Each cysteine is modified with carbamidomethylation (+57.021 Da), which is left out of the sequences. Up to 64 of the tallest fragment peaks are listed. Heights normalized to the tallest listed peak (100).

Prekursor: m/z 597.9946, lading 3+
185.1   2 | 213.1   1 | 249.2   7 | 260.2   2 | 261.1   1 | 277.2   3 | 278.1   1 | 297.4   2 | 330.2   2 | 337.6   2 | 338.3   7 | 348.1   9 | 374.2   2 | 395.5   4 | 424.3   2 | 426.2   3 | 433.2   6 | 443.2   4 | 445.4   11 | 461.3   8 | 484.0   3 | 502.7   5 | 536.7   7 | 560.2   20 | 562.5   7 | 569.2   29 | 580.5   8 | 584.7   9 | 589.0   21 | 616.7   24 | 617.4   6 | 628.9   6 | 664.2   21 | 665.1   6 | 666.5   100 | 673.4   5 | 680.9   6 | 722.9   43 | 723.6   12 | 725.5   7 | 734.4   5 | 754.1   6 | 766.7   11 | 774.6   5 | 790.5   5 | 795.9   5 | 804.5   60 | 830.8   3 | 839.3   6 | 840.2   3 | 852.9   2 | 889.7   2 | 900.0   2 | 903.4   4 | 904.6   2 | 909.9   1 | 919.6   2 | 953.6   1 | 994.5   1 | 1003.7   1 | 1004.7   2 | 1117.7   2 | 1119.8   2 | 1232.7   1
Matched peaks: 330.2 = b3-H2O | 338.3 = y6++ | 348.1 = b3 | 426.2 = y4 | 433.2 = a4 | 445.4 = y8++ | 461.3 = b4 | 560.2 = b5 or y10++ | 562.5 = y5 | 569.2 = y15+++ | 616.7 = y11++ | 666.5 = y12++ | 673.4 = b6 | 722.9 = y13++ | 790.5 = y7 | 804.5 = y14++ | 852.9 = y15++ | 889.7 = y8 | 903.4 = b8 | 1004.7 = y9 | 1232.7 = y11
Proposed peptide: SPYIVLDDVDIK(+8)EAAK(+8) - confident, 99%
Mods: a heavy SILAC label on K12 and a heavy SILAC label on K16 | Formula: C68[13C]12H130N14[15N]4O27 | Precursor mass error: -1.0 ppm | Matched intensity: 63% | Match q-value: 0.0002 | Organism: Staphylococcus aureus | Neutral mass: 1790.962 Da

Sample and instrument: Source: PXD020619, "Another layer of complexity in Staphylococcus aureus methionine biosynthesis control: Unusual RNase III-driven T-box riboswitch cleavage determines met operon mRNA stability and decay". Organism(s): Staphylococcus aureus subsp. aureus str. Newman. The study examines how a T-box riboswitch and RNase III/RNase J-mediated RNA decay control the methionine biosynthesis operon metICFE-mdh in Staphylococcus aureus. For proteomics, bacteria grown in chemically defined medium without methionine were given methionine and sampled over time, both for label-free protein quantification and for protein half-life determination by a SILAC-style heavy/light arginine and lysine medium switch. Sample details: strain: Newman; material: cells; medium: chemically defined medium without methionine; treatment: methionine addition after methionine deprivation; dose: 10 mM methionine. Proteins were cut into peptides with trypsin. Low-resolution MS/MS; allow 0.5 m/z on fragment masses.